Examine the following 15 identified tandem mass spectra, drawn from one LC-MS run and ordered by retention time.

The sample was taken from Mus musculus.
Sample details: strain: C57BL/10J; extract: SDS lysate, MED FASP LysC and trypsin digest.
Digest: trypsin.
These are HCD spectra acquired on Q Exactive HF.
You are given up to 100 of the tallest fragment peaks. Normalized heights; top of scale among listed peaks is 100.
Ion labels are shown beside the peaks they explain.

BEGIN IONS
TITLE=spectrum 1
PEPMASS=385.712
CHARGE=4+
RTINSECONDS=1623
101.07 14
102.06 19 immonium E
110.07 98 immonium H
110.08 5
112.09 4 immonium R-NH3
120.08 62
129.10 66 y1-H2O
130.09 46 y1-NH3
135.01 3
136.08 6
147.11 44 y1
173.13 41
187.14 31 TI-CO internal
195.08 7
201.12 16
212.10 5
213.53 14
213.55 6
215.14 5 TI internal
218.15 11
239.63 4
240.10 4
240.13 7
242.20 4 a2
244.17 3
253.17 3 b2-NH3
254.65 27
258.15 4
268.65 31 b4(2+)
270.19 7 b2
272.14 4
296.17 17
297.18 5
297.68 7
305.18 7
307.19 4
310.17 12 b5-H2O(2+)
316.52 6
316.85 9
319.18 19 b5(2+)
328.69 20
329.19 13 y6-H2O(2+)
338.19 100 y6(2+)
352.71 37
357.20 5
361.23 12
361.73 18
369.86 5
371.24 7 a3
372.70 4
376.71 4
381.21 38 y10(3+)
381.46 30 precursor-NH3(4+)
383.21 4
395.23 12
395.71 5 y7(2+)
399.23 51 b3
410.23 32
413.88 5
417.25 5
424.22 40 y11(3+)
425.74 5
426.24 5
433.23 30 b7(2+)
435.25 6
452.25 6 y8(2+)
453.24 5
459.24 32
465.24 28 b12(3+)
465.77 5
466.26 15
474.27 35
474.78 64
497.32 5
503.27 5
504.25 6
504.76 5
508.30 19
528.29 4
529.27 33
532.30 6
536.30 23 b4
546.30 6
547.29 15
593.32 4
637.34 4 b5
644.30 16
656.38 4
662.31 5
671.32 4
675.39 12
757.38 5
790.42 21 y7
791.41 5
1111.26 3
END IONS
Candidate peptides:
* RIEHTIDLRSGDK (confidence 0.99)
Formula: C64H110N22O22 | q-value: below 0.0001 | Source protein: Adenylate cyclase type 8 (Adcy8, P97490) | Location: 668-680 | Observed mass: 1538.819 Da

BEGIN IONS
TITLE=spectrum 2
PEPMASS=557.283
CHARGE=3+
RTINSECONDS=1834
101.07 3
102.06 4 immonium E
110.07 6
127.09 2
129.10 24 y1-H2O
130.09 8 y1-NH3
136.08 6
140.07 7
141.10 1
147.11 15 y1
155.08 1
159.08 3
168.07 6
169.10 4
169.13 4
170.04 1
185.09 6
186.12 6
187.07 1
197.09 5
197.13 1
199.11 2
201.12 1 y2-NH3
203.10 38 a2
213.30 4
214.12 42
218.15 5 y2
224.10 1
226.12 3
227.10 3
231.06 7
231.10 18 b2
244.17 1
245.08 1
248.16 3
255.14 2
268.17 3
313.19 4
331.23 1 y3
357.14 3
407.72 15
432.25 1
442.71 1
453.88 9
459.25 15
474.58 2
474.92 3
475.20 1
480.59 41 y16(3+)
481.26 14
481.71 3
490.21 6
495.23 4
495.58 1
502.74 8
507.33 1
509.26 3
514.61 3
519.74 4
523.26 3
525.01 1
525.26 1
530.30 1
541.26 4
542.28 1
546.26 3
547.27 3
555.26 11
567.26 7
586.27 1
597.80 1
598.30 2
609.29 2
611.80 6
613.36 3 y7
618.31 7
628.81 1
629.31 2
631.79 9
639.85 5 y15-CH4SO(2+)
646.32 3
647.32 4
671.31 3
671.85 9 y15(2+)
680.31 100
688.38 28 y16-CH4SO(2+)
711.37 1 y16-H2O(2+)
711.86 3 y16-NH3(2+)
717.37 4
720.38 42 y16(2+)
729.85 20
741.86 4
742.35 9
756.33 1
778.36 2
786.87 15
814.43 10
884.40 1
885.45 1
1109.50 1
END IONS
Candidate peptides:
* TEPGARM[+15.9949]GPGSGPGALAK (confidence 0.90)
Formula: C69H116N22O24S | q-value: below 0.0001 | Source protein: Protein bassoon (Bsn, O88737) | Location: 412-429 | Observed mass: 1668.827 Da
Further peaks fit a co-eluting peptide: DDAPVADGVEK/2 at m/z 558.27, with b2 at 231.06; y4 at 432.25; y5 at 547.27; y7 at 717.37; y8 at 814.43

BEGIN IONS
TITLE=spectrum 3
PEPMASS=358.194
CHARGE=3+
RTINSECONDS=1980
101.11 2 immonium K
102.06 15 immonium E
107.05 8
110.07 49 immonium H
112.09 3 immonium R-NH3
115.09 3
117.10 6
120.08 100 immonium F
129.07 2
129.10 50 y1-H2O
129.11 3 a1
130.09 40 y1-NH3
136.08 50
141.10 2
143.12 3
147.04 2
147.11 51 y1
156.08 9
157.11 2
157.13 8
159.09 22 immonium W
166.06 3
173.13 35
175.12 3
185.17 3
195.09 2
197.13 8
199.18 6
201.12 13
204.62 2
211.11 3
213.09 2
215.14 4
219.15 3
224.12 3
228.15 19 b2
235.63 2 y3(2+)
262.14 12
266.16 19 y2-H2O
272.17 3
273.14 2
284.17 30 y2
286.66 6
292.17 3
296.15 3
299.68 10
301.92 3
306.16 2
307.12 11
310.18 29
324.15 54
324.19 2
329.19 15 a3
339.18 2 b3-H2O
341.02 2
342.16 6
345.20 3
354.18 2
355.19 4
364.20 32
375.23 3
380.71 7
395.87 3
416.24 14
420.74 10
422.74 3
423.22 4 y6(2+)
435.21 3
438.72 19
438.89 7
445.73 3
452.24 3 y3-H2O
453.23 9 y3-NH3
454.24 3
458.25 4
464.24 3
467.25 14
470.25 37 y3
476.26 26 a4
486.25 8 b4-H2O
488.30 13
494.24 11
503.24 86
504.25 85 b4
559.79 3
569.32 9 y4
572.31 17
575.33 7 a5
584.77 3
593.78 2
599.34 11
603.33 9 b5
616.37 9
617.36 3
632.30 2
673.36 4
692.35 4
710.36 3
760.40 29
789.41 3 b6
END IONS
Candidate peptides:
* RAEFVWHK (confidence 0.99)
Formula: C51H73N15O11 | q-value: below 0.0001 | Observed mass: 1071.560 Da
Further peaks fit a co-eluting peptide: LSISTPDRGK/3 at m/z 358.54, with b2 at 201.12; y5 at 572.31; b6 at 599.34; y6 at 673.36; y7 at 760.40

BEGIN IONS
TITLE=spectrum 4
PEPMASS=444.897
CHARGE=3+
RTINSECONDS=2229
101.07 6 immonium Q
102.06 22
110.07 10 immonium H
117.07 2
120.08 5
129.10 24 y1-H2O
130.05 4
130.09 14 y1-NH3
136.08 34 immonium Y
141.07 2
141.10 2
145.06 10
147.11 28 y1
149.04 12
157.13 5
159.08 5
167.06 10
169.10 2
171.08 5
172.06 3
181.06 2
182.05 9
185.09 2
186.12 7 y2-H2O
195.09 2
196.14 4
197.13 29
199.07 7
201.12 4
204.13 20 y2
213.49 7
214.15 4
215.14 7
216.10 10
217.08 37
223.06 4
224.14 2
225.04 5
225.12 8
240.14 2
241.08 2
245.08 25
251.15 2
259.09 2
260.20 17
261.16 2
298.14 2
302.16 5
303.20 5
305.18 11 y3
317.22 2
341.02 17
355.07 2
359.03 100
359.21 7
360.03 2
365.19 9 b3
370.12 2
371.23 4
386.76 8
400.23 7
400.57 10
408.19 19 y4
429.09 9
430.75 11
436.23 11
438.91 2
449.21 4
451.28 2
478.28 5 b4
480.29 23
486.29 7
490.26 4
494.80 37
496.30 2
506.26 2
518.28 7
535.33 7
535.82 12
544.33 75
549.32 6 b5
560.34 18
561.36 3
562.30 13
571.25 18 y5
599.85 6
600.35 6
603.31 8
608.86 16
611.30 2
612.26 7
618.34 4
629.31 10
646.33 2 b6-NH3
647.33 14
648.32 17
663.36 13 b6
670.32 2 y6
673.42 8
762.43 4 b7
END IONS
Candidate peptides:
* VQHLANVYCTGK (confidence 0.99)
Formula: C58H93N17O17S | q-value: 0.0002 | Source protein: Nesprin-1 (Syne1, Q6ZWR6) | Location: 5588-5599 | Observed mass: 1331.669 Da

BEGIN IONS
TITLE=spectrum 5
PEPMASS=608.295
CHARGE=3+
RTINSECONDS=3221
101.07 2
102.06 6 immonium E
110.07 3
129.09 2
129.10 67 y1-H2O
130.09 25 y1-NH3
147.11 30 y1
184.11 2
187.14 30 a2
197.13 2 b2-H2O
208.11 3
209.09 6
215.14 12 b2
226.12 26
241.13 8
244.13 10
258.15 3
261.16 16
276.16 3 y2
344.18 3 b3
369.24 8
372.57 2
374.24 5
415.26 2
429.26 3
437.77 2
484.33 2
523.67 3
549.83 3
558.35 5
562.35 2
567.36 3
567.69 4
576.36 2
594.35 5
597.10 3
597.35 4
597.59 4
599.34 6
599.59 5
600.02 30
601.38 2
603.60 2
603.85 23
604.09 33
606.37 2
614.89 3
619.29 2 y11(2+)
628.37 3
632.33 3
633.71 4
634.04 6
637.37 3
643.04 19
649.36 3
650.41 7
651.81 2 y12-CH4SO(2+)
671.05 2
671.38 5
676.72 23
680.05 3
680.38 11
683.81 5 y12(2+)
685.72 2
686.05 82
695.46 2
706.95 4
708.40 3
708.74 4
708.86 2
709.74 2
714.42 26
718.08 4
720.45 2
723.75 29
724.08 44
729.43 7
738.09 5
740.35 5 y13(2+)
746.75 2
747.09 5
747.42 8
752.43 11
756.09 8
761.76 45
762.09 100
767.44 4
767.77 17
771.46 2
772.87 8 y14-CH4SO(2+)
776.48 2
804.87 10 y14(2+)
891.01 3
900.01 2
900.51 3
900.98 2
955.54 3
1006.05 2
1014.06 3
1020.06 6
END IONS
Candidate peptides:
* TLEIEACRGM[+15.9949]NEALEK (confidence 0.90)
Formula: C74H127N21O28S2 | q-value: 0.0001 | Source protein: Neurofilament light polypeptide (Nefl, P08551) | Location: 317-332 | Observed mass: 1821.863 Da

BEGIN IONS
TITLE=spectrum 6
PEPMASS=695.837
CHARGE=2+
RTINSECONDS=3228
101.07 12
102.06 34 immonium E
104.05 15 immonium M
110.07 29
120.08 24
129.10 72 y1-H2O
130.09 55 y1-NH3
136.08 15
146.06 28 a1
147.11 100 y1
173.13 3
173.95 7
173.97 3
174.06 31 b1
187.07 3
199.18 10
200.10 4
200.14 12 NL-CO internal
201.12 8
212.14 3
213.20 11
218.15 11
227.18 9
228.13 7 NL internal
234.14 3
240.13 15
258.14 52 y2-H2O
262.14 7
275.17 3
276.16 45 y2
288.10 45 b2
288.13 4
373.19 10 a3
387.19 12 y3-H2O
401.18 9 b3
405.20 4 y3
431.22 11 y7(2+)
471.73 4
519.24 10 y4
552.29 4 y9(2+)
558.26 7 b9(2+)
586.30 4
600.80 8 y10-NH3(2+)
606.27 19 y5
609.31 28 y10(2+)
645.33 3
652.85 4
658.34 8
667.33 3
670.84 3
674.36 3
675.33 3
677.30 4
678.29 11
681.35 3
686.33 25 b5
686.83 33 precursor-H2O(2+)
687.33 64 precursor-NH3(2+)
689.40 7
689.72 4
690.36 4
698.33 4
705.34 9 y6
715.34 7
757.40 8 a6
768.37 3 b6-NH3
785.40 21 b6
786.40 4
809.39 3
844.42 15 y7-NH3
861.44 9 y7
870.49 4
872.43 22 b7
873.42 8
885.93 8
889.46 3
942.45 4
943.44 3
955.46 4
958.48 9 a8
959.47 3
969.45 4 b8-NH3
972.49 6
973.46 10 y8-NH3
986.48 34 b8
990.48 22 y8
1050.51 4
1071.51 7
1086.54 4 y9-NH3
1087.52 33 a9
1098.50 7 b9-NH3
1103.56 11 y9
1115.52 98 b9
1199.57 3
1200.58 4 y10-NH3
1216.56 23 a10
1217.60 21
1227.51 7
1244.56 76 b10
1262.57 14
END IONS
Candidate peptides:
* [+42.0106]-MNLERVSNEEK (confidence 0.99)
Formula: C56H95N17O22S | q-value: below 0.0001 | Source protein: Gamma-secretase subunit PEN-2 (Psenen, Q9CQR7) | Location: 1-11 | Observed mass: 1389.659 Da

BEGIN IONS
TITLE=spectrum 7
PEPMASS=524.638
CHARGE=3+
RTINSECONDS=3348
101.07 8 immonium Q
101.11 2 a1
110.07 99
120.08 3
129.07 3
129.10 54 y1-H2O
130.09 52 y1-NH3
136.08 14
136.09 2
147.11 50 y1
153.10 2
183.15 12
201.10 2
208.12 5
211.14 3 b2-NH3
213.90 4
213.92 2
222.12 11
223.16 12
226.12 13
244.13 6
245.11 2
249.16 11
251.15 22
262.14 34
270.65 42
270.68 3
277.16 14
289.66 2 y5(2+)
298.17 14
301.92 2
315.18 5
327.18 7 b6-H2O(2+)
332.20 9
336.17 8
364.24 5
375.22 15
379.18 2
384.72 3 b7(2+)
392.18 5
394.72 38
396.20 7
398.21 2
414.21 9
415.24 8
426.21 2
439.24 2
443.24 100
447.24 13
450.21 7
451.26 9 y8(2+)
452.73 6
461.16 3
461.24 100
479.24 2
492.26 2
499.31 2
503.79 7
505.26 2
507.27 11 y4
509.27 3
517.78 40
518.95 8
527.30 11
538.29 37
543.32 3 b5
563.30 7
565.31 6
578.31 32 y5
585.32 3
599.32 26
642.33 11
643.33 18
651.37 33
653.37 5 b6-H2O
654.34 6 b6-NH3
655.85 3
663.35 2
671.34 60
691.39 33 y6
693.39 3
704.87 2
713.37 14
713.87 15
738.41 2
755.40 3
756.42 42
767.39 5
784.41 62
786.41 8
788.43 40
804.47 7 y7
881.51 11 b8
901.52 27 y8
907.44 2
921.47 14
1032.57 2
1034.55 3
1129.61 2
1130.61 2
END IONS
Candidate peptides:
* KVDLSQPLIATCRK (confidence 0.99)
Formula: C68H122N20O20S | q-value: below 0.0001 | Source protein: Thiosulfate sulfurtransferase (Tst, P52196) | Location: 237-250 | Observed mass: 1570.892 Da

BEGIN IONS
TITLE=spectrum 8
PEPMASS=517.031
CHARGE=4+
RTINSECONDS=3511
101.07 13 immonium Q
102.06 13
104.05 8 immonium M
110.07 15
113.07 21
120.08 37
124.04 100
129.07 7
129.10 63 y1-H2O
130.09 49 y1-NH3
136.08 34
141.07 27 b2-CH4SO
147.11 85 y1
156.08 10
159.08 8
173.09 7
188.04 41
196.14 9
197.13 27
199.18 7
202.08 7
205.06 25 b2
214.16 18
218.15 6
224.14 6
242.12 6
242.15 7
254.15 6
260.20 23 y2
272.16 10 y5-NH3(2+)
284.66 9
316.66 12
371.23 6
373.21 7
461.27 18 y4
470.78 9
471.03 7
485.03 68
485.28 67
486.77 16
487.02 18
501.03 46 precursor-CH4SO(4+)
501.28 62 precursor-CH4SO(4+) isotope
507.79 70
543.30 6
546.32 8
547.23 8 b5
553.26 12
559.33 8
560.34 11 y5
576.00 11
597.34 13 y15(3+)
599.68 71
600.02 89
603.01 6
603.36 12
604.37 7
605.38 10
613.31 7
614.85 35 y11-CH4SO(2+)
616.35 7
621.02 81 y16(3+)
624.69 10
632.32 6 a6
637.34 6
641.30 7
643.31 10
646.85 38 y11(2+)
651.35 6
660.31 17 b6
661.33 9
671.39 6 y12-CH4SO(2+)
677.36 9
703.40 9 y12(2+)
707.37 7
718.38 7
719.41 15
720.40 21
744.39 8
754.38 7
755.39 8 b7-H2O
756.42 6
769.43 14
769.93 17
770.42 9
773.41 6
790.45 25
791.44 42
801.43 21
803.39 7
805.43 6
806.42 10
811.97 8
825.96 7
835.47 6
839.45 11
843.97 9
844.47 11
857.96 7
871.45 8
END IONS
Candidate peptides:
* GM[+15.9949]ADRIISM[+15.9949]RTQLVSNLK (confidence 0.99)
Formula: C85H153N27O28S2 | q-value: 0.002 | Source protein: Aspartate aminotransferase, mitochondrial (Got2, P05202) | Location: 346-363 | Observed mass: 2064.095 Da

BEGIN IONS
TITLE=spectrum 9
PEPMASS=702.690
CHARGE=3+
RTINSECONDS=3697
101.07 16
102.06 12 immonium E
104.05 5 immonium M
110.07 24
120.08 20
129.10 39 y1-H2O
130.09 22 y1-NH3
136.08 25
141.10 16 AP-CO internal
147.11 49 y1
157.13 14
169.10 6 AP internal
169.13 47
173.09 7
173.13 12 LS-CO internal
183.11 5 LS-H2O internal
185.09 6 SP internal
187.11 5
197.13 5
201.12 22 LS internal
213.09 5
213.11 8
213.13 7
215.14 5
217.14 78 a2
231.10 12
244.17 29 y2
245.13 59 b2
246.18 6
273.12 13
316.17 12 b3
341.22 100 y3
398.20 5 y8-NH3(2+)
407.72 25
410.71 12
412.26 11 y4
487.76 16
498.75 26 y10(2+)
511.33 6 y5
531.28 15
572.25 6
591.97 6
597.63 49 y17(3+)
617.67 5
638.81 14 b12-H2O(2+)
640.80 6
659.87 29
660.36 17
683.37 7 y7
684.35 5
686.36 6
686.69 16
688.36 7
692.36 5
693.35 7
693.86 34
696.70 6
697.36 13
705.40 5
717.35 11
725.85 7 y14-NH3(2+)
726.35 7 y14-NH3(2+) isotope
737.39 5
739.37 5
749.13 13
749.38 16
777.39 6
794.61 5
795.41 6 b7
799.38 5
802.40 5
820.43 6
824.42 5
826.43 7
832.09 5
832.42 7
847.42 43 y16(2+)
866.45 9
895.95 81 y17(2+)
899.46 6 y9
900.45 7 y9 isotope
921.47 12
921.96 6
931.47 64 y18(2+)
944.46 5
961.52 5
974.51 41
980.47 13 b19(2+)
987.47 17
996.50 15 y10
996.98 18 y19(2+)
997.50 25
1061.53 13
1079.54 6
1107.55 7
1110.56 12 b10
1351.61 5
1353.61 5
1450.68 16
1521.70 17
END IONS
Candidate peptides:
* IMAPPERDLSPSEGDVAPPK (confidence 0.99)
Formula: C91H148N24O31S | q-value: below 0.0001 | Source protein: Capping protein inhibiting regulator of actin like (Cracdl, E9Q3M9) | Location: 603-622 | Observed mass: 2105.048 Da

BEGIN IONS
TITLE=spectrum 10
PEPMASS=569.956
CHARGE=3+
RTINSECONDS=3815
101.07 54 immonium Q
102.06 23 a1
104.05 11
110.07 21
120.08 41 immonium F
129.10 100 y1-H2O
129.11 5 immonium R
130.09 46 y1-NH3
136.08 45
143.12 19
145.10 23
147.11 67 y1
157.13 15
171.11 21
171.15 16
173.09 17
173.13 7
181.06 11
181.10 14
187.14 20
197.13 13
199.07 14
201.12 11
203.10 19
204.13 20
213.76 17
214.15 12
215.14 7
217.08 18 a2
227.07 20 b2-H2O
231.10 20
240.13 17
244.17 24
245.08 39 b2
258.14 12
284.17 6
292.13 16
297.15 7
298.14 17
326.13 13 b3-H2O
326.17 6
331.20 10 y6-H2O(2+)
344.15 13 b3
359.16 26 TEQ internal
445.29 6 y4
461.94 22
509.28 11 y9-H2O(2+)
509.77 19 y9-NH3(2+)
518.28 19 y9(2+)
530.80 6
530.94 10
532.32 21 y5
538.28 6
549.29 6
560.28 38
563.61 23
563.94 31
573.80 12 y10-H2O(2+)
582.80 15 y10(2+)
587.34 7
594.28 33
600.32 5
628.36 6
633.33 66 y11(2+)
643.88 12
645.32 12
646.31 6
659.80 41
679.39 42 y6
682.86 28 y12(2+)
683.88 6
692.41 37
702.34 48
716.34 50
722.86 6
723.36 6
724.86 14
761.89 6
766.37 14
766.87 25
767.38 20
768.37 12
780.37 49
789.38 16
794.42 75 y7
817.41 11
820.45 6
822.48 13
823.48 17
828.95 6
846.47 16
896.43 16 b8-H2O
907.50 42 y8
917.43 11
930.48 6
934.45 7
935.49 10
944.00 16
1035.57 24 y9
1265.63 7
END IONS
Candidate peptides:
* EDVVTEQIDFSAARK (confidence 0.99)
Formula: C73H118N20O27 | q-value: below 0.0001 | Source protein: PALM2-AKAP2 fusion protein (Pakap, O54931) | Location: 531-545 | Observed mass: 1706.846 Da

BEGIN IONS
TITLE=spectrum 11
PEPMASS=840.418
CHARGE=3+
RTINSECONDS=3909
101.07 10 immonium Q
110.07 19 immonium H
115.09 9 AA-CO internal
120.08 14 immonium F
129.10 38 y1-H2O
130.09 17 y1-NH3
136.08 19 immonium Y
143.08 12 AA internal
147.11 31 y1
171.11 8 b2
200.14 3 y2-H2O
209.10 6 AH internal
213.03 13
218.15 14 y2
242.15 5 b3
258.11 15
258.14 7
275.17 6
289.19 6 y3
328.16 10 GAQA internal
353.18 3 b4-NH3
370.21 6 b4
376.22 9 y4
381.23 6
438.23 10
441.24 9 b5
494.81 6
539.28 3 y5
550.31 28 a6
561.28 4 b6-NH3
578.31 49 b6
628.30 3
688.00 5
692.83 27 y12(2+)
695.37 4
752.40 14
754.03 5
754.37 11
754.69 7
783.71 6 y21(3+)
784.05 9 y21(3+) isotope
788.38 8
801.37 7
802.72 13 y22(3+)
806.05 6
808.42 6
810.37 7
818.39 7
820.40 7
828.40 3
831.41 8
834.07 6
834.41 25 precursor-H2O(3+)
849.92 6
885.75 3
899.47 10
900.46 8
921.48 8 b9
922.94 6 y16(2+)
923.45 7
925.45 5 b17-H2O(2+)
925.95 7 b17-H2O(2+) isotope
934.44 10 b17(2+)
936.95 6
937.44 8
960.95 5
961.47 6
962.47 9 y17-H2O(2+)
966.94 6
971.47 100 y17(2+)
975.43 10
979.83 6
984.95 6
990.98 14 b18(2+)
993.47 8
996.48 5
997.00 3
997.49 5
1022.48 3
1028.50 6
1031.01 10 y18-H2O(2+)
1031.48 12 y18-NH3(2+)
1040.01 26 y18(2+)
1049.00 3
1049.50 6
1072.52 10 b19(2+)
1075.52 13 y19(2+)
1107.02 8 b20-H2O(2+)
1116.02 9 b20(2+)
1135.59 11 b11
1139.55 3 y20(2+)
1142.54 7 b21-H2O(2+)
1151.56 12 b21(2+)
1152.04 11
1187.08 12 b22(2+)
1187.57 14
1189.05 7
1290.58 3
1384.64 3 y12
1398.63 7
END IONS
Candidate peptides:
* LGAQAHPFVVDCSQREEIYSAAK (confidence 0.99)
Formula: C110H171N31O35S | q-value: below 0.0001 | Source protein: Estradiol 17-beta-dehydrogenase 11 (Hsd17b11, Q9EQ06) | Location: 83-105 | Observed mass: 2518.232 Da

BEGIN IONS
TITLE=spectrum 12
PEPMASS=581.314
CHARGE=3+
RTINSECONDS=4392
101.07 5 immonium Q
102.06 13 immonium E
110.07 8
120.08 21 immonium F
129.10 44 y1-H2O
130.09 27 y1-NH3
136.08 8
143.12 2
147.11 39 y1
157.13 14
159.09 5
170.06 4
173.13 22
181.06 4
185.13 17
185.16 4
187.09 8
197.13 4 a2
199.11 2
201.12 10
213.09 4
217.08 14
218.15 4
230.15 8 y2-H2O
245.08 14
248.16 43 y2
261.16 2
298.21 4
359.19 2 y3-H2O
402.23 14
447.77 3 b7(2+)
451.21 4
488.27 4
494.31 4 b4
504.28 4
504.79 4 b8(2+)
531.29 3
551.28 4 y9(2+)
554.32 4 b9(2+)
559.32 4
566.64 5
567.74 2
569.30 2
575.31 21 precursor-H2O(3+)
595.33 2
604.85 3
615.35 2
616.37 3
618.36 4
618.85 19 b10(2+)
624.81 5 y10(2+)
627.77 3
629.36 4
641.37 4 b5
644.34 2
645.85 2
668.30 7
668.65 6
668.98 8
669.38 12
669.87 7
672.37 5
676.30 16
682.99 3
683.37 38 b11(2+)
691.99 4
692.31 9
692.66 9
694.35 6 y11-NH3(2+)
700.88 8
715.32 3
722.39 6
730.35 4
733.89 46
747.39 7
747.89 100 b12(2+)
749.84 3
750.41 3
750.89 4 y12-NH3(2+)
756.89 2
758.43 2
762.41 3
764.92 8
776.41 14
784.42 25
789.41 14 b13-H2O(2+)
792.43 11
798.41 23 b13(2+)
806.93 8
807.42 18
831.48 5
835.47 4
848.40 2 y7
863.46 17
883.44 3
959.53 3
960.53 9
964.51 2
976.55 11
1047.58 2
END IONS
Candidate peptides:
* [-17.0265]-QLLRFPRNVEEETK (confidence 0.99)
Formula: C77H124N22O24 | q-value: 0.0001 | Source protein: Disintegrin and metalloproteinase domain-containing protein 22 (Adam22, Q9R1V6) | Location: 224-237 | Observed mass: 1740.920 Da

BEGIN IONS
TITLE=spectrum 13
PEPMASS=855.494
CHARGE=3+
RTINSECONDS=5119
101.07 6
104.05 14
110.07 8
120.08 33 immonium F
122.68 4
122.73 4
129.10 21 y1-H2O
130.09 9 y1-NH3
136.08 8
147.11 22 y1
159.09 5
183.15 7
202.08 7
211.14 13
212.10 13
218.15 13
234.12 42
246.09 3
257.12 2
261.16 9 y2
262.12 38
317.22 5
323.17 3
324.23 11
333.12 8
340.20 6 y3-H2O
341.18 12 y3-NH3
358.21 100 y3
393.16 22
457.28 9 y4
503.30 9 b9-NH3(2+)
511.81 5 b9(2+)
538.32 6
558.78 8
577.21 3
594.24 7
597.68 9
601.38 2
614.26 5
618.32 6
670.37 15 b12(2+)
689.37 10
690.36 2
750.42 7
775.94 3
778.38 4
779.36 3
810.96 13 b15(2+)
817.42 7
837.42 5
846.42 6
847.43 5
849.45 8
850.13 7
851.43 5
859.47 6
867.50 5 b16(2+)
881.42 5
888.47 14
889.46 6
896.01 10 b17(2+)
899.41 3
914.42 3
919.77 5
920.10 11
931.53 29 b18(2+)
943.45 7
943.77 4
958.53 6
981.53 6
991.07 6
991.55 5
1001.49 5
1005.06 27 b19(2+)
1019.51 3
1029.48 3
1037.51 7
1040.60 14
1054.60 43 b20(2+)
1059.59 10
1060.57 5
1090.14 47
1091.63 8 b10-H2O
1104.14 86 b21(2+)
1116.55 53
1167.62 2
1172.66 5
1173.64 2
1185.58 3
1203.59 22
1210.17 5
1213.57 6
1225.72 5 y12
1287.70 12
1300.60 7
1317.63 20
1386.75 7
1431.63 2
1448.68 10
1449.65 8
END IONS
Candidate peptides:
* VILARRSPESTEPLALGAFVVPNK (confidence 0.90)
Formula: C116H194N32O33 | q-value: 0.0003 | Source protein: Nuclease EXOG, mitochondrial (Exog, Q8C163) | Location: 231-254 | Observed mass: 2563.460 Da
Further peaks fit a co-eluting peptide: NFMNSPMAQADWVAK/2 at m/z 855.39, with y2 at 218.15; b2 at 262.12; y3 at 317.22; b3 at 393.16; b5 at 594.24; y6 at 689.37; y7 at 817.42; y8 at 888.47; y9 at 1019.51; y10 at 1116.55; y11 at 1203.59; y12 at 1317.63; y13 at 1448.68

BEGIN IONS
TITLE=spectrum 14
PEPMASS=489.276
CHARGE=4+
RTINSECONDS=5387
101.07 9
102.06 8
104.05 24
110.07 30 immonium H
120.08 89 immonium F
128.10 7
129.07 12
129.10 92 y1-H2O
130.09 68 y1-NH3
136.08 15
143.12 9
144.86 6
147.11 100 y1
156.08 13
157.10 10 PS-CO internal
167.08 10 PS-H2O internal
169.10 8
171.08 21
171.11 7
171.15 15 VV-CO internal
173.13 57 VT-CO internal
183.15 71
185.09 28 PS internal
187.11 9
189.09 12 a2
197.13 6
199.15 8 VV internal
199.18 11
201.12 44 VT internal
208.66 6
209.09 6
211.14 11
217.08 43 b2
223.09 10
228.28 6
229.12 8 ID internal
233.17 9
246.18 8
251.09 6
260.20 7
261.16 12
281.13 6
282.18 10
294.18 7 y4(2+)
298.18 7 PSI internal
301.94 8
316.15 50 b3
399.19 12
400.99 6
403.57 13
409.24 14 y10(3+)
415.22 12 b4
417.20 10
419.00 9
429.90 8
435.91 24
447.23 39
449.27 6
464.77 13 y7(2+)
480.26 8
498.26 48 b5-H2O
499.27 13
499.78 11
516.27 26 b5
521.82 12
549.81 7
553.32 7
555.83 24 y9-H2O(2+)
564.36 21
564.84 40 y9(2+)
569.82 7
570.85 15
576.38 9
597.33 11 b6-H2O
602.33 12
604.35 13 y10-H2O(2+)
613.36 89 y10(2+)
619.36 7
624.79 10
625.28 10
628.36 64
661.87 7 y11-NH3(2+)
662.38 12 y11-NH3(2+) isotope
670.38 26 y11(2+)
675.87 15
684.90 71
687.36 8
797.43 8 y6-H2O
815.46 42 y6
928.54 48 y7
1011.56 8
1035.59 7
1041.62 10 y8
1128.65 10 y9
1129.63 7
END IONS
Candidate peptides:
* TDVVTVNPSIIIDRFHK (confidence 0.99)
Formula: C88H144N24O26 | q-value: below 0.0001 | Source protein: Alpha-2,8-sialyltransferase 8E (St8sia5, P70126) | Location: 244-260 | Observed mass: 1953.075 Da

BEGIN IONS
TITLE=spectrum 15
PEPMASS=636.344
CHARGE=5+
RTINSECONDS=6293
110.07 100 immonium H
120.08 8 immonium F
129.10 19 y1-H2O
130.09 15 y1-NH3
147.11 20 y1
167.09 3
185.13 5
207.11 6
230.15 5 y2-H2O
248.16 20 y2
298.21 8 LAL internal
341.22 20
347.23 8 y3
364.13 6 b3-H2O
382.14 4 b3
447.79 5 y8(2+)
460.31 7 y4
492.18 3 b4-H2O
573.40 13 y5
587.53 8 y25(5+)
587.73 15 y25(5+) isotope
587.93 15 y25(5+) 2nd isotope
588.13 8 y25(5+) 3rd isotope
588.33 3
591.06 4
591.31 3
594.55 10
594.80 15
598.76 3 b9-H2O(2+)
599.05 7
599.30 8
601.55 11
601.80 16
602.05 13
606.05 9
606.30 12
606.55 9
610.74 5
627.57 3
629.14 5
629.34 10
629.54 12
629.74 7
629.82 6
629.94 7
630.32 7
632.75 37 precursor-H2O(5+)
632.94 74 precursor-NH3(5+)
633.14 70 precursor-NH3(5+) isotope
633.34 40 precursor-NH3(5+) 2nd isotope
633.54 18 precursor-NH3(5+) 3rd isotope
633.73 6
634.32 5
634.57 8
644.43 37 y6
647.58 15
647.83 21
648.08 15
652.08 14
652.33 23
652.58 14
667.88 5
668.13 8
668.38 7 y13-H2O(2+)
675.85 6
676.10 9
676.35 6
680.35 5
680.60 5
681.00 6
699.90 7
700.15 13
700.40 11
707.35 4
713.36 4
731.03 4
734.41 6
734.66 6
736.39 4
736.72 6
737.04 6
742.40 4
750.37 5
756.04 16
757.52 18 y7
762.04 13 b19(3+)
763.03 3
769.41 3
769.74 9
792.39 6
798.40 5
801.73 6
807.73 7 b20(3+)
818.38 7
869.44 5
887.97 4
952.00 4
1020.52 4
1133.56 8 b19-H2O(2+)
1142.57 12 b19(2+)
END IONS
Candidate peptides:
* EDHQTWRNFIELVRETTAGHLALLVTK (confidence 0.90)
Formula: C142H225N41O42 | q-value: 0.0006 | Source protein: Solute carrier family 12 member 5 (Slc12a5, Q91V14) | Location: 806-832 | Observed mass: 3176.684 Da